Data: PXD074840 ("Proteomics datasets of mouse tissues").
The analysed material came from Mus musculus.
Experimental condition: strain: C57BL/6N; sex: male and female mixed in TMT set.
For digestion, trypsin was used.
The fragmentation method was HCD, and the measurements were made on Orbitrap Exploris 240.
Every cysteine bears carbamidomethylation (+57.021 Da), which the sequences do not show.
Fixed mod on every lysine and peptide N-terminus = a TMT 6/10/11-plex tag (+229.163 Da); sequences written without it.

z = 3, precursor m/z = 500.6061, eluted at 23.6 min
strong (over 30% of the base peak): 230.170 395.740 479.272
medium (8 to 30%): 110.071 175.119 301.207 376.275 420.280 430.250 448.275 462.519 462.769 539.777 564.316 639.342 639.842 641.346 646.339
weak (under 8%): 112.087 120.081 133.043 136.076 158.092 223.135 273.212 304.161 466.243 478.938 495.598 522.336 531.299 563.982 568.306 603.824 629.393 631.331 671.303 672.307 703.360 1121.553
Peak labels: immonium R-NH3 112.087; immonium F 120.081; intact tag 230.170; a1 273.212; b1 301.207; y1 376.275; y5++ 395.740; a2 420.280; b2 448.275; prec-CH4SO+++ 479.272; y3-NH3 629.393; b4-CH4SO 646.339; b5-CH4SO 703.360
Best hit: AFM[Oxidation]DGSNRK
P(correct): 0.99
Alternative assignments: none close
PTMs: oxidation on M3; Calculated monoisotopic mass: 1498.7968 Da; Error: -0.2 ppm; Bonds covered: 4 of 8; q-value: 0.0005; Taxon: Mus musculus